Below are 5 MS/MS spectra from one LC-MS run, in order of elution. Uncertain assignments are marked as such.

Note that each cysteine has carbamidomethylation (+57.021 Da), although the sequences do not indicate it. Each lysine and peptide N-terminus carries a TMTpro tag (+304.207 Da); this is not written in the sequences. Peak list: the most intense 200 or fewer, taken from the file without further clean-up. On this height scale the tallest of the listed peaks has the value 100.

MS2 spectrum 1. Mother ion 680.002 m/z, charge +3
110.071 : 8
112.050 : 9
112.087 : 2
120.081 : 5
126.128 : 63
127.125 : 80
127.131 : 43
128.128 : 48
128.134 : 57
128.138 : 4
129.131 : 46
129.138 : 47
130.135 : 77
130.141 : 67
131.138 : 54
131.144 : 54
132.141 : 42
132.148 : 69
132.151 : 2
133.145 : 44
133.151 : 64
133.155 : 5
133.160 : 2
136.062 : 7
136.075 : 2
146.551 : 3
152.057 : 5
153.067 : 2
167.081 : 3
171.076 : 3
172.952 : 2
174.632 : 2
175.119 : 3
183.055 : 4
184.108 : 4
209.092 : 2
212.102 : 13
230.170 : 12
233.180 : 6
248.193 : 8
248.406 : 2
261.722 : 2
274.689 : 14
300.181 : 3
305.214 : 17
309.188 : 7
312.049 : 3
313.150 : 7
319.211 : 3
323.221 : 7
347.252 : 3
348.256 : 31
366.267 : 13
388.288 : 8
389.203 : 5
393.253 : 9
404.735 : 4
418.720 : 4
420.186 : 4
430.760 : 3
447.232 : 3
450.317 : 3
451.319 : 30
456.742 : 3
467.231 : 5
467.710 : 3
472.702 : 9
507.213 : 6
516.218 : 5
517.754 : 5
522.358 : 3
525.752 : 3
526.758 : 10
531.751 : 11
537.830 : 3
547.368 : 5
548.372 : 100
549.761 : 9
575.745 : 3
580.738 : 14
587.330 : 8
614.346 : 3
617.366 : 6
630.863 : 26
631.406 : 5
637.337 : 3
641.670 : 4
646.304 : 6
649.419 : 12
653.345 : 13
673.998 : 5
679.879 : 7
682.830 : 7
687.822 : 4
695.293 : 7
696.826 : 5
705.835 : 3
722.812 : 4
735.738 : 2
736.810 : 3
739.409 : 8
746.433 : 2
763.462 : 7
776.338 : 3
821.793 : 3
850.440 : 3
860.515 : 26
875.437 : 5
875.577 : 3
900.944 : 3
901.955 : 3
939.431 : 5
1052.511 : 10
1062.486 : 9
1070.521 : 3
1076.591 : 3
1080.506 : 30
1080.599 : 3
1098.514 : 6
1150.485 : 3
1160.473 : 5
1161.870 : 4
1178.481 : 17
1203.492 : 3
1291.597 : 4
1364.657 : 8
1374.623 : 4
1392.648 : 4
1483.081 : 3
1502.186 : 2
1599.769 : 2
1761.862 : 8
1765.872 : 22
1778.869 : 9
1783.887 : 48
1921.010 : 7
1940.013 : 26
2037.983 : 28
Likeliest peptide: RSS(+79.97)CSSEPNTPK
Match probability: 0.60
Competing matches: RS(+79.97)SCSSEPNTPK 0.40
The site of the modification is ambiguous.
Observed mass: 2036.984 Da
Labelled peaks, assuming the first: 112.09: Imm-R-NH3; 126.13: reporter ion; 127.13: reporter ion; 127.13: reporter ion; 128.13: reporter ion; 128.13: reporter ion; 128.14: reporter ion; 129.13: reporter ion; 129.14: reporter ion; 130.14: reporter ion; 130.14: reporter ion; 131.14: reporter ion; 131.14: reporter ion; 132.14: reporter ion; 132.15: reporter ion; 132.15: reporter ion; 133.15: reporter ion; 133.15: reporter ion; 133.16: reporter ion; 274.69: y2++; 305.21: tag ion; 309.19: b3-H3PO4++; 313.15: PNT internal; 389.20: b4-H3PO4++; 430.76: y5++; 451.32: y1; 472.70: b5-H2O++; 516.22: b6-H2O++; 548.37: y2; 580.74: b7-H2O++; 617.37: b3-H3PO4; 631.41: y3-H2O; 646.30: b9-H3PO4++; 649.42: y3; 674.00: prec-H2O+++; 695.29: b9++; 696.83: b10-H3PO4++; 736.81: b10-H2O++; 746.43: y4-NH3; 763.46: y4; 860.52: y5; 1076.59: y7; 1080.51: b7-H3PO4; 1150.49: a7; 1160.47: b7-H2O; 1178.48: b7; 1291.60: b9-H3PO4; 1392.65: b10-H3PO4; 2037.98: prec

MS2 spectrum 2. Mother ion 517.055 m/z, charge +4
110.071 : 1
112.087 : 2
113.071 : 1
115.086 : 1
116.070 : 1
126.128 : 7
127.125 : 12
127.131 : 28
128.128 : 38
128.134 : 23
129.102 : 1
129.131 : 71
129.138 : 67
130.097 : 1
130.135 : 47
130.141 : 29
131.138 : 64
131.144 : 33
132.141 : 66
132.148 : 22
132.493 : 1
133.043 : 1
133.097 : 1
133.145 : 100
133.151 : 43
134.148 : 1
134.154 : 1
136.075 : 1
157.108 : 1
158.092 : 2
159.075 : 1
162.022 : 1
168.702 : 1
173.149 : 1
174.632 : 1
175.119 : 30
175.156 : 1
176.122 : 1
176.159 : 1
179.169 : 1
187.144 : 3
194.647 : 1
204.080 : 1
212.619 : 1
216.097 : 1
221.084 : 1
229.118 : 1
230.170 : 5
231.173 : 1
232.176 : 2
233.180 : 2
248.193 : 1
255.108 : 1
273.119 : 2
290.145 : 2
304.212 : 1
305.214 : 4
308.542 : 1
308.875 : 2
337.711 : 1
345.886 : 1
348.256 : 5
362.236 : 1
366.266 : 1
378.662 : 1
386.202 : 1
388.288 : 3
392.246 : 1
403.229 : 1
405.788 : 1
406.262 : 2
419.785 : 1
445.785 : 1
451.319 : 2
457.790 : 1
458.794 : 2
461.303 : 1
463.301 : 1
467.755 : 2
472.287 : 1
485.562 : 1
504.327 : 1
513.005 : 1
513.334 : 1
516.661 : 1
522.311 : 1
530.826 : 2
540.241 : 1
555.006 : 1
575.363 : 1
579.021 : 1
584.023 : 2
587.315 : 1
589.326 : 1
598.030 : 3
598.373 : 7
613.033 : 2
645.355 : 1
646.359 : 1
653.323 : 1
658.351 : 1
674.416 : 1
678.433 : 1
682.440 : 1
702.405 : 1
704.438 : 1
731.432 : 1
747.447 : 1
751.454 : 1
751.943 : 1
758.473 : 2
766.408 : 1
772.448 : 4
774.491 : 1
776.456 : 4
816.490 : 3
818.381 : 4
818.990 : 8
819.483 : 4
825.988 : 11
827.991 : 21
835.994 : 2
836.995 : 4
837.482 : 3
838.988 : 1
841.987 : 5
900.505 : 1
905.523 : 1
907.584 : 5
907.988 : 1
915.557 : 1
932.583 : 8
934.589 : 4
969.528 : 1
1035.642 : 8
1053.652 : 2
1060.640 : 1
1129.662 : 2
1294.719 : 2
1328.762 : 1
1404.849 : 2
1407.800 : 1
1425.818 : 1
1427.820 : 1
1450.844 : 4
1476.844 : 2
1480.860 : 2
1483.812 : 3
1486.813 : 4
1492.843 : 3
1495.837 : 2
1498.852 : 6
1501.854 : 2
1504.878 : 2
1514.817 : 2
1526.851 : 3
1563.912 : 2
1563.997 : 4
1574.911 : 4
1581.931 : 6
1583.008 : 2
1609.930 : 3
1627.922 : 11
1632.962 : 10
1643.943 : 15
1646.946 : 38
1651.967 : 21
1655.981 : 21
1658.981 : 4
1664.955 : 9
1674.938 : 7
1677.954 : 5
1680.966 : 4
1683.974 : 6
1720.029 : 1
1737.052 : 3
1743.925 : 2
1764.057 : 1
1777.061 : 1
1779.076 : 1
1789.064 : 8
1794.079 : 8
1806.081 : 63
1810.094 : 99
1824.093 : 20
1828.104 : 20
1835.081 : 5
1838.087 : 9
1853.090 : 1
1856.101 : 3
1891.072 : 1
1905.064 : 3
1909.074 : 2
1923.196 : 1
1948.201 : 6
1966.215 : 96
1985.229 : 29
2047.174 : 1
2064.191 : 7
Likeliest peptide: TKS(+79.97)QPKLDR
Match probability: 0.90
Intensity explained: 48%
Observed mass: 2064.191 Da
Labelled peaks: 112.09: Imm-R-NH3; 126.13: reporter ion; 127.13: reporter ion; 127.13: reporter ion; 128.13: reporter ion; 128.13: reporter ion; 129.13: reporter ion; 129.14: reporter ion; 130.14: reporter ion; 130.14: reporter ion; 131.14: reporter ion; 131.14: reporter ion; 132.14: reporter ion; 132.15: reporter ion; 133.15: reporter ion; 133.15: reporter ion; 134.15: reporter ion; 134.15: reporter ion; 157.11: y1-H2O; 158.09: y1-NH3; 175.12: y1; 176.12: y1 iso1; 273.12: y2-NH3; 290.15: y2; 305.21: tag ion; 386.20: y3-NH3; 403.23: y3; 406.26: b1; 419.79: b2++; 457.79: y5-H2O++; 522.31: y6-NH3++; 530.83: y6++; 907.58: b3-H3PO4; 915.56: y5-NH3; 932.58: y5; 1035.64: b4-H3PO4; 1060.64: y6; 1129.66: y7-H3PO4; 1891.07: b8

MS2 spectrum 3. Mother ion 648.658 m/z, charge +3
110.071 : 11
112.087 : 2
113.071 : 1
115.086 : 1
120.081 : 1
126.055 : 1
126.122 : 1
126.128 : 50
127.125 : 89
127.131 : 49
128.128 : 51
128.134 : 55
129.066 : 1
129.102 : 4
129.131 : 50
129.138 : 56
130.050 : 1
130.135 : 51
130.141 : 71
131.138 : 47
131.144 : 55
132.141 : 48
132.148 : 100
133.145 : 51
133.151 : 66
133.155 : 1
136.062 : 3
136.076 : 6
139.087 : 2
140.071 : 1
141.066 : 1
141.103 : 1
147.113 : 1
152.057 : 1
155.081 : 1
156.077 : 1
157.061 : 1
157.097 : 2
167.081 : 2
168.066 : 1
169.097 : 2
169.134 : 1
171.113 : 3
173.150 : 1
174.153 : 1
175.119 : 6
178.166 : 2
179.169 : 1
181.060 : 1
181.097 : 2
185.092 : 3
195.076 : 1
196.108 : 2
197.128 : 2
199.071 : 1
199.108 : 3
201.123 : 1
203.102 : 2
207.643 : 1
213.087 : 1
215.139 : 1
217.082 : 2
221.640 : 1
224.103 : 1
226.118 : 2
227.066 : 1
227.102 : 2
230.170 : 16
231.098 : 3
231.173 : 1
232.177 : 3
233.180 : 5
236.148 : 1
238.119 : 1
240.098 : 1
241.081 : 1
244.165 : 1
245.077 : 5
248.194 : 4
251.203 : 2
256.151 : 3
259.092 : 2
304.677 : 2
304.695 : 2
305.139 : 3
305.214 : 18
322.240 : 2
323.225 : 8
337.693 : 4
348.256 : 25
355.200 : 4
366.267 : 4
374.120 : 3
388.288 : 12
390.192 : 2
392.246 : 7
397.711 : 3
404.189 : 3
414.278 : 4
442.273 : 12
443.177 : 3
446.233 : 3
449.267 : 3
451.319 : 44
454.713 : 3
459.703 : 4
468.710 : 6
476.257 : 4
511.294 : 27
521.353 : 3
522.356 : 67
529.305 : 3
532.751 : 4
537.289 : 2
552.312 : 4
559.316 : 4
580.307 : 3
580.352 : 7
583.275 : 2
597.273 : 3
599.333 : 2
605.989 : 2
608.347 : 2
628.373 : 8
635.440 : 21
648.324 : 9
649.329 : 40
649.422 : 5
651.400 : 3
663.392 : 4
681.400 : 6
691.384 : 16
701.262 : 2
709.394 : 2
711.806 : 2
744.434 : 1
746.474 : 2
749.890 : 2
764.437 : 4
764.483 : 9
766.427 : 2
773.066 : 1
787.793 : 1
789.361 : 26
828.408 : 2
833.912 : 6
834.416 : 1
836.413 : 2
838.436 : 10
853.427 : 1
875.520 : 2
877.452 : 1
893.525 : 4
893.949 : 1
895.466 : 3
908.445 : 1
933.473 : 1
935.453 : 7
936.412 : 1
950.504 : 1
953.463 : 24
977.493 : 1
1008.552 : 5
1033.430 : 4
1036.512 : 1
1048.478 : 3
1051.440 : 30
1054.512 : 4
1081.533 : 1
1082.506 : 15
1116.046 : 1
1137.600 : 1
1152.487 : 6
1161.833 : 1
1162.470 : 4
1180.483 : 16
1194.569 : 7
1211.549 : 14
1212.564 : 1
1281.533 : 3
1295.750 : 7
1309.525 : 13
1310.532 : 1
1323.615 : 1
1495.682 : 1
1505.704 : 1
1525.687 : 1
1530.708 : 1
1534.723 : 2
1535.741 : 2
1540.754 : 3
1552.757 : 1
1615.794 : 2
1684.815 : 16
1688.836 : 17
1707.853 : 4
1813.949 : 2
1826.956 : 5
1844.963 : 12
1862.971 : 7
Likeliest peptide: HS(+79.97)PTEDEEIAK
Match probability: 0.99
Intensity explained: 75%
Observed mass: 1942.952 Da
Labelled peaks: 110.07: Imm-H; 126.12: reporter ion; 126.13: reporter ion; 127.13: reporter ion; 127.13: reporter ion; 128.13: reporter ion; 128.13: reporter ion; 129.13: reporter ion; 129.14: reporter ion; 130.14: reporter ion; 130.14: reporter ion; 131.14: reporter ion; 131.14: reporter ion; 132.14: reporter ion; 132.15: reporter ion; 133.15: reporter ion; 133.15: reporter ion; 133.16: reporter ion; 171.11: PT-CO internal; 181.10: PT-H2O internal; 199.11: PT internal; 203.10: TE-CO internal; 213.09: TE-H2O internal; 217.08: ED-CO internal; 221.64: b1++; 227.07: ED-H2O internal; 231.10: TE internal; 241.08: EE-H2O internal; 245.08: ED internal; 256.15: b2-H3PO4++; 259.09: EE internal; 304.68: b3-H3PO4++; 305.14: b2++; 305.21: tag ion; 355.20: b4-H3PO4++; 374.12: EDE internal; 404.19: b4++; 414.28: a1; 442.27: b1; 443.18: PTED internal; 451.32: y1; 459.70: b5-H2O++; 468.71: b5++; 511.29: b2-H3PO4; 522.36: y2; 608.35: b3-H3PO4; 635.44: y3; 701.26: PTEDEE internal; 709.39: b4-H3PO4; 711.81: b9++; 746.47: y4-H2O; 764.48: y4; 789.36: b4-H2O; 838.44: b5-H3PO4; 875.52: y5-H2O; 893.53: y5; 936.41: b5; 953.46: b6-H3PO4; 1008.55: y6; 1033.43: b6-H2O; 1051.44: b6; 1082.51: b7-H3PO4; 1137.60: y7; 1152.49: a7; 1162.47: b7-H2O; 1180.48: b7; 1211.55: b8-H3PO4; 1281.53: a8; 1309.53: b8; 1310.53: b8 iso1

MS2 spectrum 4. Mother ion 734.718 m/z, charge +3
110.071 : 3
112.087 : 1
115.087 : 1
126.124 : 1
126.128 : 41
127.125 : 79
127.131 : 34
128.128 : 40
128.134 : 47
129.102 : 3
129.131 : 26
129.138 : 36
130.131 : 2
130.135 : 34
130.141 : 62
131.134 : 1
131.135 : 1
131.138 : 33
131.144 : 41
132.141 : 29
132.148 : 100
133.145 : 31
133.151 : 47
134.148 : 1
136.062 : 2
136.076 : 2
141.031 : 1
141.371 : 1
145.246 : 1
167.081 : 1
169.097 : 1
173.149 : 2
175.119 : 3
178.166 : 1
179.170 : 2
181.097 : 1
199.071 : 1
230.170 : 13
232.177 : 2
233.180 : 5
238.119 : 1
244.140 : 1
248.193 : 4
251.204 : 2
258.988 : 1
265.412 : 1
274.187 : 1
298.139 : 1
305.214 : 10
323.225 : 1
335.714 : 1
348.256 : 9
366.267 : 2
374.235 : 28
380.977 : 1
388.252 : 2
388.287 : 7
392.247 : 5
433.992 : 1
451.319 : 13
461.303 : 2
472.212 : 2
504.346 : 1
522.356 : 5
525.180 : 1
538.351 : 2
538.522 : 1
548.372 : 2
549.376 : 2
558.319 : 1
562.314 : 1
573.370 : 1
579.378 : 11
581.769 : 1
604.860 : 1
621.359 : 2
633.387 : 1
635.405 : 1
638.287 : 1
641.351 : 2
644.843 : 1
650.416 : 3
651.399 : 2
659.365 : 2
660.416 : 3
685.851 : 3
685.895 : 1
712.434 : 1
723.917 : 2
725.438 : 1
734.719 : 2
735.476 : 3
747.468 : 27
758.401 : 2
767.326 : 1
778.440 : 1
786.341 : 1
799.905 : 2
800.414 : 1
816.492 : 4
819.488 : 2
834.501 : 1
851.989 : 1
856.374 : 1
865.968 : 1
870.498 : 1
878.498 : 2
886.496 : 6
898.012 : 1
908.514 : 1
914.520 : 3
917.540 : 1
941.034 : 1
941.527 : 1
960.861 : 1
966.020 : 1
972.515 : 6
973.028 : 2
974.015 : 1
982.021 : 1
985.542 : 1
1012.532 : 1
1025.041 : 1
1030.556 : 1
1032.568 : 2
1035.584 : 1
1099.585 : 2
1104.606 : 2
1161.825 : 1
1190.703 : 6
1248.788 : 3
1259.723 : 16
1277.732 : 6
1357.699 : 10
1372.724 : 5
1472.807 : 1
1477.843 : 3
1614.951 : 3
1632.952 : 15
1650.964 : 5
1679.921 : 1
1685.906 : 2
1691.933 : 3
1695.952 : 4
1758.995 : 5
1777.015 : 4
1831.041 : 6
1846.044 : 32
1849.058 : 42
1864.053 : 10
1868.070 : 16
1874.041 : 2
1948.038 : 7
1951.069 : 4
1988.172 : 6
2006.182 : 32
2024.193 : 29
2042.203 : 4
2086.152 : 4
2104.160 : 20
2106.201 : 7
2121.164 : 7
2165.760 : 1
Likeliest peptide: S(+79.97)PSEAKS(+79.97)PAGAK
Match probability: 0.98
Intensity explained: 65%
Observed mass: 2201.132 Da
Labelled peaks: 126.12: reporter ion; 126.13: reporter ion; 127.13: reporter ion; 127.13: reporter ion; 128.13: reporter ion; 128.13: reporter ion; 129.13: reporter ion; 129.14: reporter ion; 130.13: reporter ion; 130.14: reporter ion; 130.14: reporter ion; 131.13: reporter ion; 131.14: reporter ion; 131.14: reporter ion; 131.14: reporter ion; 132.14: reporter ion; 132.15: reporter ion; 133.15: reporter ion; 133.15: reporter ion; 134.15: reporter ion; 305.21: tag ion; 374.24: y5++; 451.32: y1; 472.21: b1; 504.35: y2-H2O; 522.36: y2; 558.32: b3-H3PO4; 579.38: y3; 633.39: y4-NH3; 638.29: b3-H2O; 644.84: b6++; 650.42: y4; 660.42: y8-H3PO4++; 734.72: prec+++; 747.47: y5; 758.40: b5-H3PO4; 767.33: b4-H2O; 816.49: y6-H3PO4; 856.37: b5; 865.97: y11++; 1190.70: b6-H3PO4; 1248.79: y7-H3PO4; 1357.70: b7-H3PO4; 1632.95: y11-H3PO4

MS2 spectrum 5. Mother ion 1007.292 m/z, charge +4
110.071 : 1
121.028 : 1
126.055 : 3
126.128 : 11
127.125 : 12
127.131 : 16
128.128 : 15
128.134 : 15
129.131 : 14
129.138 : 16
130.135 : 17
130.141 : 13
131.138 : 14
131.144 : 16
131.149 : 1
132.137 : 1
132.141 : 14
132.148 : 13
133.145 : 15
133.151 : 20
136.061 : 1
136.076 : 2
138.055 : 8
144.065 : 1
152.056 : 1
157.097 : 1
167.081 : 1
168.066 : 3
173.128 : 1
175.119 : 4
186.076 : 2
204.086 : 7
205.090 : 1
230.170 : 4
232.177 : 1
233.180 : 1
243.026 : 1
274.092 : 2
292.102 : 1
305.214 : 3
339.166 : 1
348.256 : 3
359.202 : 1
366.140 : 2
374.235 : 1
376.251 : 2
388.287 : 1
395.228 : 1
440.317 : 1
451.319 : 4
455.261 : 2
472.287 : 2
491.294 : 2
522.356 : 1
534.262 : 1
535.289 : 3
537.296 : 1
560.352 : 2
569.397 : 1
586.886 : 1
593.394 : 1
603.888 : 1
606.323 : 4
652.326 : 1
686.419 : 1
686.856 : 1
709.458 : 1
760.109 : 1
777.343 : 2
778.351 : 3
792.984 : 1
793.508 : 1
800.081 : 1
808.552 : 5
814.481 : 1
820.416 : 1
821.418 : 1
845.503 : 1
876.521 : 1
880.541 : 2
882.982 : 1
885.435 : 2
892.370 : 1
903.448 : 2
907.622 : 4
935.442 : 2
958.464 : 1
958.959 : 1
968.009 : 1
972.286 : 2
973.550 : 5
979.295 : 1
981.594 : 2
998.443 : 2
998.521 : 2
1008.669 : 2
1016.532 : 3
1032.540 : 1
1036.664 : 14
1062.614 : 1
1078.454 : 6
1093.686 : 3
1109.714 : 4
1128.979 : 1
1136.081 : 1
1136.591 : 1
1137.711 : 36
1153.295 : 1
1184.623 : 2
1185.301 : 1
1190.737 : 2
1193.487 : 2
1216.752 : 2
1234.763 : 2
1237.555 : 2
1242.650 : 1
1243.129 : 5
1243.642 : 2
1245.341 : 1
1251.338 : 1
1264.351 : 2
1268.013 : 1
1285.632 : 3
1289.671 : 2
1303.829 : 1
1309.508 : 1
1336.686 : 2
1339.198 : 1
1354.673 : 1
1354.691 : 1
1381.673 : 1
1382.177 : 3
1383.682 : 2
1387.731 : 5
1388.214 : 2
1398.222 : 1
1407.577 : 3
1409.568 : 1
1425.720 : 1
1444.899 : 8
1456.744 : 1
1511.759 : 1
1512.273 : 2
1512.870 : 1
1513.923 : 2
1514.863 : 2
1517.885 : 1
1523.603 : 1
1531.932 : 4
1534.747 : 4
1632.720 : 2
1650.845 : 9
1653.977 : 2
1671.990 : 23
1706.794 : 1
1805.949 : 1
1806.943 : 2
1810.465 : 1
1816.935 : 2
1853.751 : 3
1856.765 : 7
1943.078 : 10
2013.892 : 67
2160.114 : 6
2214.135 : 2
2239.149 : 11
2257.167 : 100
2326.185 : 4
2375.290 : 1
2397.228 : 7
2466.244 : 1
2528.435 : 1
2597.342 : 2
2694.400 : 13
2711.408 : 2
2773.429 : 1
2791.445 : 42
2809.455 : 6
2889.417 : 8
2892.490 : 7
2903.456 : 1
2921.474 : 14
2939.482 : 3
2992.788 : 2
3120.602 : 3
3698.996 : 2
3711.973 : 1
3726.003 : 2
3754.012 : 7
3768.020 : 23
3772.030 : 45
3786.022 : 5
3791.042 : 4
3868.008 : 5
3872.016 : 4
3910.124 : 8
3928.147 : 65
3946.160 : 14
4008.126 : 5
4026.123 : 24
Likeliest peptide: AKVETPPLSAS(+79.97)PPQQRPPGPGTGDSAQTLPSLR
Match probability: 0.98
Intensity explained: 55%
Observed mass: 4025.139 Da
Labelled peaks: 126.13: reporter ion; 127.13: reporter ion; 127.13: reporter ion; 128.13: reporter ion; 128.13: reporter ion; 129.13: reporter ion; 129.14: reporter ion; 130.14: reporter ion; 130.14: reporter ion; 131.14: reporter ion; 131.14: reporter ion; 131.15: reporter ion; 132.14: reporter ion; 132.14: reporter ion; 132.15: reporter ion; 133.15: reporter ion; 133.15: reporter ion; 175.12: y1; 305.21: tag ion; 348.26: a1; 376.25: b1; 395.23: PPLS internal; 455.26: y4-NH3; 472.29: y4; 535.29: y10-H2O++; 560.35: b5-H2O++; 686.42: y6; 792.98: b10-H2O++; 808.55: b2; 814.48: y7; 907.62: b3; 968.01: y19++; 1008.67: a4; 1036.66: b4; 1109.71: a5; 1137.71: b5; 1216.75: b6-H2O; 1234.76: b6; 1285.63: y13-NH3; 1444.90: b8; 1456.74: y15; 1513.92: b9-H2O; 1531.93: b9; 1650.85: y17; 1671.99: b11-H3PO4; 1806.94: y18; 1816.94: y32-H2O++; 2160.11: y21; 2239.15: y22-H2O; 2257.17: y22; 2326.19: y23-H3PO4; 2397.23: y24-H3PO4; 2597.34: y26-H3PO4; 2694.40: y27-H3PO4; 2791.45: y28-H3PO4; 2889.42: y28; 2892.49: y29-H3PO4; 3120.60: y31-H3PO4; 3754.01: b32-H3PO4; 4026.12: prec
Probably mixed in: WDVDDWDNENSSAR [z=2] - 534.26: y5; 606.32: b2; 777.34: y7; 820.42: b4; 892.37: y8; 935.44: b5; 1078.45: y9; 1193.49: y10; 1407.58: y12

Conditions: Taxon: Rattus norvegicus. Recorded for this sample: material: hippocampus; time: aged (70 weeks old at start); extract: phosphopeptide enrichment; tmt mix: ethanol gavage and water gavage rats; fraction: 5. Enzymatic digestion was performed using trypsin. Tandem mass spectra were obtained on Q Exactive HF.